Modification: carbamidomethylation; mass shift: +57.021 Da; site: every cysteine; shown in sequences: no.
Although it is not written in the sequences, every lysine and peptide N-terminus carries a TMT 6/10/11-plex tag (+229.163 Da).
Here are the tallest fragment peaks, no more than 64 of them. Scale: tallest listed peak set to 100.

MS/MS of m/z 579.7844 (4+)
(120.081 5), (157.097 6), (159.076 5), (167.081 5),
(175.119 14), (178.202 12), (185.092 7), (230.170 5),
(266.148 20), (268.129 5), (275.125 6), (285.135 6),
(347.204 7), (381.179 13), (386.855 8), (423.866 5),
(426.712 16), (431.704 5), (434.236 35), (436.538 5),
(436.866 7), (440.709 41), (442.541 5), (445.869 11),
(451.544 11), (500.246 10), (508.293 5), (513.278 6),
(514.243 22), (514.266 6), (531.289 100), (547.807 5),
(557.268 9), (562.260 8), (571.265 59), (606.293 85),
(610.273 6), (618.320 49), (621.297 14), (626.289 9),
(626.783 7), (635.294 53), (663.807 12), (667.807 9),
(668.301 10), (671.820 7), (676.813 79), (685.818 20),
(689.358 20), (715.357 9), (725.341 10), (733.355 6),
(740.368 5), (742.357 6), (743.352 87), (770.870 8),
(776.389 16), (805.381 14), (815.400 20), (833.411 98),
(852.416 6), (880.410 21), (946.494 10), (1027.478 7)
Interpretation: SSSDHHFNQTIGSASPSTAR - 99%
Mods: only the fixed ones
Calculated monoisotopic mass: 2315.1093 Da
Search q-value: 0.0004
Protein match: Desmoglein-1 (DSG1, Q02413)
Observed mass: 2315.108 Da
Stretches of unproven order: S1-D4, T18-A19
Annotation: immonium F at 120.081, int SP-CO at 157.097, int SA at 159.076, int SP-H2O at 167.081, y1 at 175.119, int SP at 185.092, cleaved tag at 230.170, y5^2 at 266.148, int HH at 275.125, int HF at 285.135, y3 at 347.204, b8^3 at 381.179, b9^3 at 423.866, b6-H2O^2 at 431.704, y4 at 434.236, b6^2 at 440.709, y5-H2O at 513.278, b7^2 at 514.243, y5-NH3 at 514.266, y5 at 531.289, b8-H2O^2 at 562.260, b8^2 at 571.265, b4 at 606.293, y6 at 618.320, b9-H2O^2 at 626.289, b9-NH3^2 at 626.783, b9^2 at 635.294, b10-H2O^2 at 676.813, b10^2 at 685.818, y7 at 689.358, a5 at 715.357, b5-H2O at 725.341, b11-H2O^2 at 733.355, b11^2 at 742.357, b5 at 743.352, b12^2 at 770.870, y8 at 776.389, b13-H2O^2 at 805.381, y9-H2O at 815.400, y9 at 833.411, a6 at 852.416, b6 at 880.410, y10 at 946.494, b7 at 1027.478

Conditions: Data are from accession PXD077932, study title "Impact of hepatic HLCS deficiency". organism=Mus musculus. Recorded for this sample: run type: fraction series; material: liver; genotype: Hlcs floxed; time: 24 h fasted; tmt mix: eGFP-injected control and iCre-injected Hlcs liver knockout; fraction: 20. The protease here was trypsin. Fragmentation: HCD; instrument: Orbitrap Fusion Lumos.